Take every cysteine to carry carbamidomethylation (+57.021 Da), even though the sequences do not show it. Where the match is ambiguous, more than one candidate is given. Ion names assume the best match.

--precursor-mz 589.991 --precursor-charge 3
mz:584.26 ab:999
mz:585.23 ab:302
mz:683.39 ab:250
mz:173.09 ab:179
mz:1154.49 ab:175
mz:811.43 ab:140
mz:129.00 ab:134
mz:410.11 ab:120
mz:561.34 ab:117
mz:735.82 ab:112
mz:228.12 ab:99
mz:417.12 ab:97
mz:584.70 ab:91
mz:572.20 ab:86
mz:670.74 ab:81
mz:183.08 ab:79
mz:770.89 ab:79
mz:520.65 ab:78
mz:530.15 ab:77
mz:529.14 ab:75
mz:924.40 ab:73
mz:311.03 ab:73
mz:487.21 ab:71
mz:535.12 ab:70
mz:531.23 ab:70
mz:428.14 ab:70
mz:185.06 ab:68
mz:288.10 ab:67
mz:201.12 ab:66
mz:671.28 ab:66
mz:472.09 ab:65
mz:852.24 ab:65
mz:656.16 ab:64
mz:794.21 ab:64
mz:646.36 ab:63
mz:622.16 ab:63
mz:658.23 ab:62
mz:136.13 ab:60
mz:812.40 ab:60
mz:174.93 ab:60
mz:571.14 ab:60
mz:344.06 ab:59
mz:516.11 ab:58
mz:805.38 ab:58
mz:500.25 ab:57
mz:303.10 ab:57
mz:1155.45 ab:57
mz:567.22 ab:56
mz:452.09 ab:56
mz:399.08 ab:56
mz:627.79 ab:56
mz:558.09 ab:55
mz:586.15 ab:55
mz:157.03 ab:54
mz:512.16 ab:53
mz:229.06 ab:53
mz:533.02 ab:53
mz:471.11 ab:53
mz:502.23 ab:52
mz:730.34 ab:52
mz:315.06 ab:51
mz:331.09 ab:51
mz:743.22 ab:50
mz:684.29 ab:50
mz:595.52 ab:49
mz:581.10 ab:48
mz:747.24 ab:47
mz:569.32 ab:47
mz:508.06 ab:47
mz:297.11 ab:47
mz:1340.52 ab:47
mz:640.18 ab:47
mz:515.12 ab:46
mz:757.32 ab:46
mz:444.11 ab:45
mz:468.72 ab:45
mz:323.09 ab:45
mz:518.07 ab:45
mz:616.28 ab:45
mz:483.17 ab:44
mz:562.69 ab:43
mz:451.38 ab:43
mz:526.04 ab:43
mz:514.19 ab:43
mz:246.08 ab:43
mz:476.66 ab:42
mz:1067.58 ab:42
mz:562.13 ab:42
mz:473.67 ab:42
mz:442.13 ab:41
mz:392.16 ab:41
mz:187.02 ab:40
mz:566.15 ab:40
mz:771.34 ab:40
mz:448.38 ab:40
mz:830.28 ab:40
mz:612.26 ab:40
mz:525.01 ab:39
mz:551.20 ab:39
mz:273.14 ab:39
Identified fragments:
487.21  y4
584.26  y5 +P
683.39  y6 +V
811.43  y7 +Q
924.40  y8 +L
1154.49  y10 +DD
670.74  y12++ +SV
770.89  y14++ +SI
129.00  b2 +AG
228.12  b3 +V
315.06  b4 +S
428.14  b5 +I
515.12  b6 +S
157.03  y1-H2O
567.22  y5-NH3
297.11  b4-H2O
410.11  b5-H2O
684.29  y6 isotope
812.40  y7 isotope
1155.45  y10 isotope
Suggested sequence: AGVSISVDDLQVPPSKR
Assignment confidence: 0.99
Could also be: -
Formula: C76H130N22O26
Theoretical neutral mass: 1766.9527 Da
Intensity explained: 36%
Cleavages seen: 11 of 16
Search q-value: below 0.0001
Protein match: DNA-directed RNA polymerase subunit beta' (rpoC2, Q110H3)
Location: 47-63
Species: Trichodesmium erythraeum
Precursor neutral mass: 1766.951 Da
Order taken from the database: A1-G2, P14-R17

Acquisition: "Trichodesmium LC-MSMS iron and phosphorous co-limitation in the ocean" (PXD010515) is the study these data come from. The sample was taken from Trichodesmium erythraeum IMS101. Experimental condition: strain: IMS101. The peptides come from proteins digested with trypsin. MS/MS acquired on Orbitrap Fusion. Fragment m/z values are accurate only to about 0.5.